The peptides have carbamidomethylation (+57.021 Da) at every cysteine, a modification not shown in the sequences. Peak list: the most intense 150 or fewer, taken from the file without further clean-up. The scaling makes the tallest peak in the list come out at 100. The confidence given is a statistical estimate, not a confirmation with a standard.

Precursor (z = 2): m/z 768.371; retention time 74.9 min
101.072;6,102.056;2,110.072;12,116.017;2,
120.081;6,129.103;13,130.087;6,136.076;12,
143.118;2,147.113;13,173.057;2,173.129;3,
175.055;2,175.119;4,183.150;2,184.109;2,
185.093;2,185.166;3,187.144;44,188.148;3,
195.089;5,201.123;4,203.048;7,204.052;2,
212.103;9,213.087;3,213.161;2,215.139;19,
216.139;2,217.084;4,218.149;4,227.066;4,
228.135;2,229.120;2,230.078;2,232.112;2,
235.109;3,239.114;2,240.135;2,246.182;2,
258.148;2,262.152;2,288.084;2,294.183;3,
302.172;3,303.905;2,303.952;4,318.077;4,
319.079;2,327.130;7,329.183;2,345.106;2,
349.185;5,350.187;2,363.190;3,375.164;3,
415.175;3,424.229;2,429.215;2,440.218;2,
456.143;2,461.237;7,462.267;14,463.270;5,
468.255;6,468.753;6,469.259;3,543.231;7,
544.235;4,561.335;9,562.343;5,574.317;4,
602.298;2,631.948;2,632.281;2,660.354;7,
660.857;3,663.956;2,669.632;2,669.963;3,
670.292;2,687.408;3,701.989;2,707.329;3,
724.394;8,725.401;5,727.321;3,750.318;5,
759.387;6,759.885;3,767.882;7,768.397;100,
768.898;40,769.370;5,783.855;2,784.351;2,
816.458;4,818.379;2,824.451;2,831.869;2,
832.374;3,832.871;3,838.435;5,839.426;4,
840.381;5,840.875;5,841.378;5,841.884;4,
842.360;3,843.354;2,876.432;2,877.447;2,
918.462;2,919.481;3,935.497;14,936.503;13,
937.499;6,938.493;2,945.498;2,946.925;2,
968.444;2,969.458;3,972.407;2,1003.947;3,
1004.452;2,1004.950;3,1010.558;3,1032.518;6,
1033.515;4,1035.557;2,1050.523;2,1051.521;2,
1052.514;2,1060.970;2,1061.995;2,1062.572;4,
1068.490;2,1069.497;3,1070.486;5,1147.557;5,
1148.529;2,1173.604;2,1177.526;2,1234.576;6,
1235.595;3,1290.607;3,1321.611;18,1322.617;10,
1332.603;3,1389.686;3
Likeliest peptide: TLSSDSEELLNEAK
Assignment confidence: probable
Modified residues: none | Formula: C63H106N16O28 | Theoretical neutral mass: 1534.7362 Da | Bonds covered: 11 of 13 | From protein: Laminin subunit alpha-3 (Lama3, Q61789) | Taxon: Mus musculus | Neutral mass: 1534.727 Da | Residues whose order the peaks leave open: T1-L2, N11-E12
Matched peaks: 187.144 [a2]; 215.139 [b2]; 1321.611 [y12]; 147.113 [y1]; 129.103 [y1-H2O]; 1322.617 [y12 isotope]; 461.237 [y4]; 1234.576 [y11]; 130.087 [y1-NH3]; 1032.518 [y9]; 1147.557 [y10]; 574.317 [y5]; 201.123 [y2-NH3]; 816.458 [y7]; 218.149 [y2]; 1033.515 [y9 isotope]; 687.408 [y6]; 302.172 [b3]; 188.148 [a2 isotope]; 945.498 [y8]; 102.056 [imm E]; 329.183 [y3-H2O]

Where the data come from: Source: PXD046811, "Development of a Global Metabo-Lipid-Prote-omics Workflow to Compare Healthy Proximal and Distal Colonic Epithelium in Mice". Derived from Mus musculus. Experimental condition: genotype: wild type; health: healthy. The digest was prepared with trypsin. Instrument = Q Exactive HF-X; fragmentation = HCD.